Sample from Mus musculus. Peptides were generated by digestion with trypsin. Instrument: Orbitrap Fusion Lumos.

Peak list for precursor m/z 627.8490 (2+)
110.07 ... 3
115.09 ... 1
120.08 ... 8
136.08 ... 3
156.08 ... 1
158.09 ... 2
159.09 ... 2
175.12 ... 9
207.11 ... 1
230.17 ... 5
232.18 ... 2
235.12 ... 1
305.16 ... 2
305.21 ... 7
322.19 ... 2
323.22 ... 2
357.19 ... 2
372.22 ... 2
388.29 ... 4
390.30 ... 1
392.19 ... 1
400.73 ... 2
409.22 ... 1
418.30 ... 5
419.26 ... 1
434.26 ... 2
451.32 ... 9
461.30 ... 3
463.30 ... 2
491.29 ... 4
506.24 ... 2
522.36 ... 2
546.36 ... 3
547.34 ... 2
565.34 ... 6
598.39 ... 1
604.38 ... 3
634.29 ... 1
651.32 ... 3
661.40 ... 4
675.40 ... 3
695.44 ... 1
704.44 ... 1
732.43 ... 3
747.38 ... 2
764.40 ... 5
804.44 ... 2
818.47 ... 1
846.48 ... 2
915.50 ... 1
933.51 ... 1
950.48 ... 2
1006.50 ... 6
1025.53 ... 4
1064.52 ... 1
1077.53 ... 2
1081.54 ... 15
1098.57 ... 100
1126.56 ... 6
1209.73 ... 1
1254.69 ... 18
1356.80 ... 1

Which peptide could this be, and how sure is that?
[+304.2071]-WLGANSFR, 99%

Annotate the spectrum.
120.08 [Imm-F]; 158.09 [y1-NH3]; 159.09 [Imm-W]; 175.12 [y1]; 305.16 [y2-NH3]; 305.21 [cleaved tag]; 322.19 [y2]; 392.19 [y3-NH3]; 409.22 [y3]; 463.30 [a1]; 491.29 [b1]; 506.24 [y4-NH3]; 604.38 [b2]; 634.29 [y6-NH3]; 651.32 [y6]; 661.40 [b3]; 704.44 [a4]; 732.43 [b4]; 747.38 [y7-NH3]; 764.40 [y7]; 846.48 [b5]; 915.50 [b6-H2O]; 933.51 [b6]; 1254.69 [precursor]

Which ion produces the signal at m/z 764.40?
m/z 764.40, ion y7, the last 7 residues (LGANSFR), charge 1+.